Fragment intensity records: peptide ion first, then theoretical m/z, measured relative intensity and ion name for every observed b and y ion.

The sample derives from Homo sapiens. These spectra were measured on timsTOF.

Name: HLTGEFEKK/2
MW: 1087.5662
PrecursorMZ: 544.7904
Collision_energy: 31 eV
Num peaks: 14
251.150 35 b2
275.208 83 y2
352.198 18 b3
404.250 15 y3
409.219 16 b4
538.262 41 b5
551.319 21 y4
680.361 16 y5
685.330 50 b6
737.383 39 y6
814.373 56 b7
838.430 100 y7
942.468 32 b8
951.515 35 y8

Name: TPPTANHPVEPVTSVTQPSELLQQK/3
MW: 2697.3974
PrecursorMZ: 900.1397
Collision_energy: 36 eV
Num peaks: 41
275.171 34 y2
397.208 20 b4
403.230 29 y3
471.766 36 y8++
516.314 26 y4
522.759 44 b10++
535.796 26 y9++
571.285 57 b11++
582.288 26 b6
586.320 39 y10++
620.820 34 b12++
629.398 12 y5
671.344 50 b13++
679.370 77 y12++
714.859 39 b14++
719.347 14 b7
729.894 41 y13++
758.441 19 y6
764.394 53 b15++
814.918 28 b16++
816.400 30 b8
827.954 45 y15++
845.473 22 y7
878.947 34 b17++
915.468 23 b9
927.473 37 b18++
942.525 100 y8
970.989 23 b19++
990.536 43 y18++
1044.511 19 b10
1059.066 18 y19++
1070.584 17 y9
1092.053 19 b21++
1171.632 19 y10
1202.129 22 y22++
1212.624 20 b23++
1250.656 36 y23++
1270.700 21 y11
1341.680 16 b13
1357.732 12 y12
1628.828 20 b16

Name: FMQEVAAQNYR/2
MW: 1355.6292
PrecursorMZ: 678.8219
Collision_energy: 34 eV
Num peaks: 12
279.116 66 b2
407.175 52 b3
536.217 42 b4
580.284 41 y4
635.286 31 b5
651.321 100 y5
722.358 67 y6
821.426 53 y7
950.469 54 y8
1019.461 28 b9
1078.528 46 y9
1209.568 37 y10

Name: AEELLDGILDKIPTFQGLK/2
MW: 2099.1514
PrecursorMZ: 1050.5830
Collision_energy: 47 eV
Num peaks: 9
556.298 100 b5
671.325 58 b6
790.446 53 y7
841.430 87 b8
903.530 41 y8
1031.625 62 y9
1146.652 50 y10
1197.636 38 b11
1657.952 34 y15

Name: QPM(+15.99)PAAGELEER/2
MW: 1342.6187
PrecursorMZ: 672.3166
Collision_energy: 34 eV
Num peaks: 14
304.162 73 y2
373.154 74 b3
433.204 42 y3
541.244 26 b5
546.288 64 y4
612.281 36 b6
675.331 59 y5
732.352 55 y6
798.345 58 b8
803.389 26 y7
874.427 54 y8
971.479 100 y9
1118.515 43 y10
1169.514 31 b11